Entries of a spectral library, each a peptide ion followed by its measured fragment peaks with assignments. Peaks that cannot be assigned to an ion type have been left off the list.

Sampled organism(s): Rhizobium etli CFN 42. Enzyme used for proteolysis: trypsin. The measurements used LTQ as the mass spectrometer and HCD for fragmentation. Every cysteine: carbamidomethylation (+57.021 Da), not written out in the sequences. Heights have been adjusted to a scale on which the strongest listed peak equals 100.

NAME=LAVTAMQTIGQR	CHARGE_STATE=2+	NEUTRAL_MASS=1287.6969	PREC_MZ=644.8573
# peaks
157.134; 28.2% <a_2>
175.120; 55.6% <y_1>
185.129; 54.1% <b_2>
284.198; 14.5% <b_3>
360.199; 23.3% <y_3>
385.246; 29.1% <b_4>
473.285; 14.1% <y_4>
543.791; 20.7% <y_10-H2O++>
574.334; 23.8% <y_5>
685.369; 9.4% <y_6-NH3>
702.395; 40.8% <y_6>
833.432; 67.6% <y_7>
904.470; 77.5% <y_8>
1005.519; 100.0% <y_9>
1104.587; 23.0% <y_10>
1175.626; 8.5% <y_11>
END
Estimated probability: 0.99